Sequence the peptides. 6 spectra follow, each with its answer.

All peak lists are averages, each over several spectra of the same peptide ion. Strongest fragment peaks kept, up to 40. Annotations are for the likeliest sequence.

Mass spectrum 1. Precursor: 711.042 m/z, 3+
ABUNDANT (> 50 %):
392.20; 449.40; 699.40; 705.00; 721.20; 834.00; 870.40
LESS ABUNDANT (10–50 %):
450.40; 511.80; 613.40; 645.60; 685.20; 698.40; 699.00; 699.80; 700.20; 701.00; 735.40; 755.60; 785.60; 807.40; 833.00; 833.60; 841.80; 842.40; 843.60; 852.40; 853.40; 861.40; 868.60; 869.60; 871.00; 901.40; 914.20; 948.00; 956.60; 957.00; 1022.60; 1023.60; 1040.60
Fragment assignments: 392.20 is y4 | 449.40 is y5 +G | 852.40 is y18^2+ | 613.40 is b6 | 755.60 is b8 +AA | 868.60 is b9 +L | 1040.60 is b11 +TA | 785.60 is b16^2+ | 842.40 is b17^2+ +L | 870.40 is b18^2+ +G | 914.20 is b19^2+ +S | 833.00 is b17-18^2+ | 450.40 is y5 iso1
Assignment: AELDALAALTAGLEETLGSSAK
Confidence: good, 90%
Bonds covered: 9 of 21
Stretches of unproven order: A1-D4, A5-L6, T10-A11, G12-T16, S20-K22

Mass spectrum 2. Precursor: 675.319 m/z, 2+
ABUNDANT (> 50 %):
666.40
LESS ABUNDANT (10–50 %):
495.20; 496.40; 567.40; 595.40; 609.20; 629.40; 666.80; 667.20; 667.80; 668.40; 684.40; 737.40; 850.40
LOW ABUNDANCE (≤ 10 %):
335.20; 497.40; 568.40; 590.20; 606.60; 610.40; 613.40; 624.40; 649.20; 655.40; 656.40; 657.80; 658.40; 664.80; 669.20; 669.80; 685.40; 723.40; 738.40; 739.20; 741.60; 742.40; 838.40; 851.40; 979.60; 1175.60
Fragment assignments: 335.20 is y2 +C[Carbamidomethyl]R | 495.20 is y3 +C[Carbamidomethyl] | 609.20 is y4 +N | 737.40 is y6 +AG | 850.40 is y7 +L | 979.60 is y8 +E | 590.20 is y10^2+ +TV | 613.40 is b6 | 684.40 is b7 +A | 741.60 is b8 +G | 1175.60 is b11 +NC[Carbamidomethyl]C[Carbamidomethyl] | 649.20 is y5-17 | 595.40 is b6-18 | 723.40 is b8-18 | 838.40 is b9-17 | 666.80 is precursor-18^2+ | 685.40 is b7 iso1 | 738.40 is y6 iso1 | 851.40 is y7 iso1
Assignment: AVTVELAGNC[Carbamidomethyl]C[Carbamidomethyl]R
Confidence: firm, 99%
Bonds covered: 9 of 11
Stretches of unproven order: A1-V2, T3-V4

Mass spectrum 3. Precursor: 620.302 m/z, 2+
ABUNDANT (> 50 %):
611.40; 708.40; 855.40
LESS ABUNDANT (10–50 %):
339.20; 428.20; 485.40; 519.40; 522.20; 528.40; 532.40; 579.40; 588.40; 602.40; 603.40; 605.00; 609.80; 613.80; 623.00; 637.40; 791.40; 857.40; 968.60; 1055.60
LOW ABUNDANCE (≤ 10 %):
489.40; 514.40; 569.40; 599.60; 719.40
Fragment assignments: 522.20 is y4 | 637.40 is y5 +D | 708.40 is y6 +A | 855.40 is y7 +M[Oxidation] | 428.20 is y7^2+ | 968.60 is y8 +L | 1055.60 is y9 +S | 528.40 is y9^2+ | 532.40 is b5 | 603.40 is b6 +A | 519.40 is y9-18^2+ | 514.40 is b5-18 | 611.40 is precursor-18^2+
Assignment: LASLM[Oxidation]ADDM[Oxidation]LK
Confidence: firm, 99%
Bonds covered: 6 of 10
Stretches of unproven order: L1-A2, D8-K11

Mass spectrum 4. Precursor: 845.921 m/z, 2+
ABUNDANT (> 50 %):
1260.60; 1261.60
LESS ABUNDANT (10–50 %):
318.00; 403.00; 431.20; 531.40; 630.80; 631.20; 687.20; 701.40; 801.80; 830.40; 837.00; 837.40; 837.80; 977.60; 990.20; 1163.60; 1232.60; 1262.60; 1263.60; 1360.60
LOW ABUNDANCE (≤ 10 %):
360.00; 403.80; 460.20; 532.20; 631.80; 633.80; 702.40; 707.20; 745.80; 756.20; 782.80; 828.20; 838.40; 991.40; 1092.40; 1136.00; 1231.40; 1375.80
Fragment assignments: 460.20 is y4 | 531.40 is y5 +A | 701.40 is y7 +GI | 830.40 is y8 +E | 977.60 is y9 +F | 1092.40 is y10 +D | 1163.60 is y11 +A | 1260.60 is y12 +P | 630.80 is y12^2+ | 318.00 is b3 +ADM | 431.20 is b4 +L | 1231.40 is b12 | 1360.60 is b13 +E | 837.00 is precursor-18^2+ | 702.40 is y7 iso1 | 1261.60 is y12 iso1
Assignment: ADMLPADFEGIAEALK
Confidence: firm, 99%
Bonds covered: 10 of 15
Stretches of unproven order: A1-M3, G10-I11, A14-K16

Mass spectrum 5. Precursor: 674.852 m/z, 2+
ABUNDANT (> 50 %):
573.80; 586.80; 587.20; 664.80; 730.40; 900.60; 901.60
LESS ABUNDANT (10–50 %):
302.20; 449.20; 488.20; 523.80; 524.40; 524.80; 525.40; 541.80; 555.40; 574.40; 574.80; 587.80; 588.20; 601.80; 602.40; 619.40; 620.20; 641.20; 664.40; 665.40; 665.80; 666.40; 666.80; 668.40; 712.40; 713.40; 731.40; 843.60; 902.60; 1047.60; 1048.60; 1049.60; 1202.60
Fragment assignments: 602.40 is y5 | 730.40 is y6 +Q | 843.60 is y7 +I | 900.60 is y8 +G | 1047.60 is y9 +M[Oxidation] | 524.40 is y9^2+ | 573.80 is y10^2+ +V | 302.20 is b3 +MAV | 449.20 is b4 +M[Oxidation] | 619.40 is b6 +GI | 1202.60 is b11 | 712.40 is y6-18 | 713.40 is y6-17 | 488.20 is b5-18 | 665.40 is precursor-18^2+ | 731.40 is y6 iso1 | 901.60 is y8 iso1 | 1048.60 is y9 iso1
Assignment: MAVM[Oxidation]GIQNEIVK
Confidence: firm, 99%
Bonds covered: 7 of 11
Stretches of unproven order: M1-A2, N8-V11

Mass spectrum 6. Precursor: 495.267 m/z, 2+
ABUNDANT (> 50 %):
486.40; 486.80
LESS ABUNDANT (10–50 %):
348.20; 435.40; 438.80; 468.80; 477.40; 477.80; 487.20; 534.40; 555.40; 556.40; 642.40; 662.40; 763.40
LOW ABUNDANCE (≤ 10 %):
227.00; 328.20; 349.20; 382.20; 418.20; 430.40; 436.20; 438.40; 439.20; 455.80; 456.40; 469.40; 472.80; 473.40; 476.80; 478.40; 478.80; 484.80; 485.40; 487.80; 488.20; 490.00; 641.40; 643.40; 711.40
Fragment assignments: 348.20 is y3 +SNK | 435.40 is y4 +S | 534.40 is y5 +V | 662.40 is y6 +Q | 763.40 is y7 +T | 382.20 is y7^2+ | 438.80 is y8^2+ +L | 328.20 is b3 +[Acetyl]-ALT | 456.40 is b4 +Q | 555.40 is b5 +V | 642.40 is b6 +S | 418.20 is y4-17 | 438.40 is b4-18 | 711.40 is b7-18 | 486.40 is precursor-18^2+ | 436.20 is y4 iso1 | 556.40 is b5 iso1 | 643.40 is b6 iso1
Assignment: [Acetyl]-ALTQVSSNK
Confidence: firm, 99%
Bonds covered: 6 of 8
Stretches of unproven order: S7-K9

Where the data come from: The material is from Danio rerio. Fragmentation was done with CID. Low-resolution MS/MS; allow 0.5 m/z on fragment masses.